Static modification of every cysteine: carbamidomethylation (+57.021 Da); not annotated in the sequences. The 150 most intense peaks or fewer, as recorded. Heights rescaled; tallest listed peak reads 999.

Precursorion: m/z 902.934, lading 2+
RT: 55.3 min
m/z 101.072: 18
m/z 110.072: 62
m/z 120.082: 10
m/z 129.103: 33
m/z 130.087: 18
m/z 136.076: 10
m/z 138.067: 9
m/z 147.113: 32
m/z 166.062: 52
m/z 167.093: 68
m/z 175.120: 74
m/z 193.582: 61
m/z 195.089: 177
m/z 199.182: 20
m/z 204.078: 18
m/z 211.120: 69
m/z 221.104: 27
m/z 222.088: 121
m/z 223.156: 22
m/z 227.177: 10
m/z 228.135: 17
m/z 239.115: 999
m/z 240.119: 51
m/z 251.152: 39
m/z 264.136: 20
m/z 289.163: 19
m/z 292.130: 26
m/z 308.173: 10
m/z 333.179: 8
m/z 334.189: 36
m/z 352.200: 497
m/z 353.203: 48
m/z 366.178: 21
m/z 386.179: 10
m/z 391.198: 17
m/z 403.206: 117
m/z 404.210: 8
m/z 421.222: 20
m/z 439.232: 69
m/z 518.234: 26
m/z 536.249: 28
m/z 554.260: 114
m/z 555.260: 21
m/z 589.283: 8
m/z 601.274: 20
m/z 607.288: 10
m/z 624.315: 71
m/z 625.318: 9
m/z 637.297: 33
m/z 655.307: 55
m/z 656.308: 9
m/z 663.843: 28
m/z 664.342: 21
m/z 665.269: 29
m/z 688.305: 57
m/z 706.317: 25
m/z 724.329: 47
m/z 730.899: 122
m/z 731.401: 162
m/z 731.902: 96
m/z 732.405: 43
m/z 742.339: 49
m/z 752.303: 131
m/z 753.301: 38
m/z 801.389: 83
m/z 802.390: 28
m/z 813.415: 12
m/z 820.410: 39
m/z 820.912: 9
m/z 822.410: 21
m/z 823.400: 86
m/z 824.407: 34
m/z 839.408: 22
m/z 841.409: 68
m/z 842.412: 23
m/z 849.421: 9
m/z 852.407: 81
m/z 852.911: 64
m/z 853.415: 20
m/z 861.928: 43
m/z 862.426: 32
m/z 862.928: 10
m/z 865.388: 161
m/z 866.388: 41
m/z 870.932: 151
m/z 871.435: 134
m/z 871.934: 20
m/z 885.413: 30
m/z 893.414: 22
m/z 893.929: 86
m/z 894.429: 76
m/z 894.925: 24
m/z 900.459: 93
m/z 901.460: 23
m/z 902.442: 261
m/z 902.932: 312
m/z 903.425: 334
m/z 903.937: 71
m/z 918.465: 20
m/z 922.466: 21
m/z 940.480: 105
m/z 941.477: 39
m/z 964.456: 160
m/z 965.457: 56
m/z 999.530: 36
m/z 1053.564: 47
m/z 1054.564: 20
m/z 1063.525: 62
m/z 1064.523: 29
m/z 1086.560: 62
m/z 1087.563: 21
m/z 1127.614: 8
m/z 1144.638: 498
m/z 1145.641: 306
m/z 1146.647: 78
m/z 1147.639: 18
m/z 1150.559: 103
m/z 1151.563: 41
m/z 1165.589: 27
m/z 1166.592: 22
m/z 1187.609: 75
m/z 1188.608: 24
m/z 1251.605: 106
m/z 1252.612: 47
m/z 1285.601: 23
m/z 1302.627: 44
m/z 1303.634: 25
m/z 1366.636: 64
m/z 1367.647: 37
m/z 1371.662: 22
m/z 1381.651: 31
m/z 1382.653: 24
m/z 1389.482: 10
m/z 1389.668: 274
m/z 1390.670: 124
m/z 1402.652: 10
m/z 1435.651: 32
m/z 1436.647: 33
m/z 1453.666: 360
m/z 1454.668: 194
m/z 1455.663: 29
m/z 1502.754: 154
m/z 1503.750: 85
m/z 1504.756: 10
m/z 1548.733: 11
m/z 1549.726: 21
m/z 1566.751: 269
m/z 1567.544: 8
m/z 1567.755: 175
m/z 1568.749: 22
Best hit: THISDTSVVLSM[Oxidation]DNNR
Est. probability: 99%
Alternative assignments: none
Modified residues: oxidation on M12; Chemical formula: C72H121N23O29S; Calculated monoisotopic mass: 1803.8421 Da; Matched intensity: 69%; Bonds covered: 15 of 15; Precursor neutral mass: 1803.853 Da; Residues whose order the peaks leave open: none
Assigned peaks: b(2) at 239.115, b(3) at 352.200, y(13) at 1453.666, prec^2+ at 902.932, y(13)-CH4SO at 1389.668, y(14) at 1566.751, y(13) M+1 at 1454.668, y(14) M+1 at 1567.755, y(7) at 865.388, y(8) at 964.456, y(14)-CH4SO at 1502.754, prec-CH4SO^2+ at 870.932, prec-CH4SO^2+ M+1 at 871.435, y(6) at 752.303, y(13)-CH4SO M+1 at 1390.670, y(3) at 403.206, b(5) at 554.260, y(11) at 1251.605, b(9) at 940.480, y(10) at 1150.559, y(8)-CH4SO at 900.459, prec-H2O^2+ at 893.929, b(8)-H2O at 823.400, y(14)-CH4SO M+1 at 1503.750, y(7)-CH4SO at 801.389, y(15)^2+ at 852.407, prec-H2O^2+ M+1 at 894.429, y(11)-CH4SO at 1187.609, y(1) at 175.120, b(4) at 439.232, a(2) at 211.120, b(8) at 841.409, y(15)^2+ M+1 at 852.911, y(12) at 1366.636, y(9) at 1063.525, y(10)-CH4SO at 1086.560, immonium H at 110.072, y(6)-CH4SO at 688.305, y(8) M+1 at 965.457, b(6) at 655.307, b(2) M+1 at 240.119, b(7) at 742.339, b(3) M+1 at 353.203, b(10) at 1053.564, b(7)-H2O at 724.329, y(11) M+1 at 1252.612, y(12)-CH4SO at 1302.627, y(10) M+1 at 1151.563, y(7) M+1 at 866.388, int(HI) at 251.152, b(9) M+1 at 941.477, y(15)-CH4SO^2+ at 820.410, y(6) M+1 at 753.301, y(12) M+1 at 1367.647, y(9)-CH4SO at 999.530, b(3)-H2O at 334.189, b(8)-H2O M+1 at 824.407, y(13)-NH3 at 1436.647, b(6)-H2O at 637.297, y(13)-H2O at 1435.651, y(9) M+1 at 1064.523, y(13) M+2 at 1455.663, y(5) at 665.269, b(5)-H2O at 536.249, y(7)-CH4SO M+1 at 802.390, b(2)-H2O at 221.104, y(4) at 518.234, y(12)-CH4SO M+1 at 1303.634, prec-H2O^2+ M+2 at 894.925, y(11)-CH4SO M+1 at 1188.608, y(8)-CH4SO M+1 at 901.460, b(8) M+1 at 842.412, y(14) M+2 at 1568.749, int(HI-CO) at 223.156, b(5) M+1 at 555.260, y(10)-CH4SO M+1 at 1087.563, b(9)-H2O at 922.466, y(14)-NH3 at 1549.726, b(4)-H2O at 421.222, prec-CH4SO^2+ M+2 at 871.934, b(10) M+1 at 1054.564, y(5)-CH4SO at 601.274, y(15)^2+ M+2 at 853.415, y(2) at 289.163, a(8) at 813.415, y(14)-H2O at 1548.733, b(13) at 1402.652, y(14)-CH4SO M+2 at 1504.756, y(3)-NH3 at 386.179, y(15)-CH4SO^2+ M+1 at 820.912, b(6) M+1 at 656.308, y(3) M+1 at 404.210

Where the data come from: Species of origin: Homo sapiens. Sample conditions: material: saliva; clinical group: healthy; fraction: 2. Fragmented by HCD.